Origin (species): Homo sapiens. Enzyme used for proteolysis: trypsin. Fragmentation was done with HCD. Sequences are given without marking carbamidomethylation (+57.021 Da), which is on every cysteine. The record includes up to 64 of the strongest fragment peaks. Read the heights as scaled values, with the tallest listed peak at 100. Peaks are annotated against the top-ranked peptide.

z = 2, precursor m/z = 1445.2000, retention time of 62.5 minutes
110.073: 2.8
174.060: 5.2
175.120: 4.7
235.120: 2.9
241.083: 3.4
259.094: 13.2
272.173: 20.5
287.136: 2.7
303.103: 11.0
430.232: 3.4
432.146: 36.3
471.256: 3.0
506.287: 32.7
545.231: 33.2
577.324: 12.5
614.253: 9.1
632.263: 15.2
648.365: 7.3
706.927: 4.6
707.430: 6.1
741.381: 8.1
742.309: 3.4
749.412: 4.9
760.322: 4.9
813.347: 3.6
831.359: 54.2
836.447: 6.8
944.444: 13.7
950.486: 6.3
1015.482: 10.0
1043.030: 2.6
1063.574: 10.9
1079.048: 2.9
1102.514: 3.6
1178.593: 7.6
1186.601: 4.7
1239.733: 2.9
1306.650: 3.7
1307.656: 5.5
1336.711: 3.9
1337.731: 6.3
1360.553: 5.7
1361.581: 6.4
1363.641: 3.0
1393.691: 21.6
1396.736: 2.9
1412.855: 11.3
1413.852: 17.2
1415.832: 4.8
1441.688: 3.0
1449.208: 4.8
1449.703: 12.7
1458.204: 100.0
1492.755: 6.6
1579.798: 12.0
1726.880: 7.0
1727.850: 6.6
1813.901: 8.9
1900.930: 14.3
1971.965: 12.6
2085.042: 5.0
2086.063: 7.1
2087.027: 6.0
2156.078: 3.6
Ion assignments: {"y1": 175.120, "y2": 272.173, "y4": 506.287, "y5": 577.324, "y6": 648.365, "y7": 749.412, "y8": 836.447, "y9": 950.486, "y10": 1063.574, "y11": 1178.593, "y12": 1306.650, "y13": 1393.691, "y14": 1492.755, "y15": 1579.798, "y16": 1726.880, "y17": 1813.901, "y18": 1900.930, "y19": 1971.965, "y20": 2085.042, "y20++": 1043.030, "y21": 2156.078, "int. SQA": 287.136, "immonium H": 110.073, "y12 M+1": 1307.656}
Rank 1: M[Oxidation]EELSQALASSFSVSQDLNSTAAPHPR (99%)
Modifications: oxidation on M1; Theoretical neutral mass: 2888.3611 Da; Precursor mass error: +8.4 ppm; Intensity explained: 33%; Backbone bonds with an ion: 20 of 26; Measured neutral mass: 2888.385 Da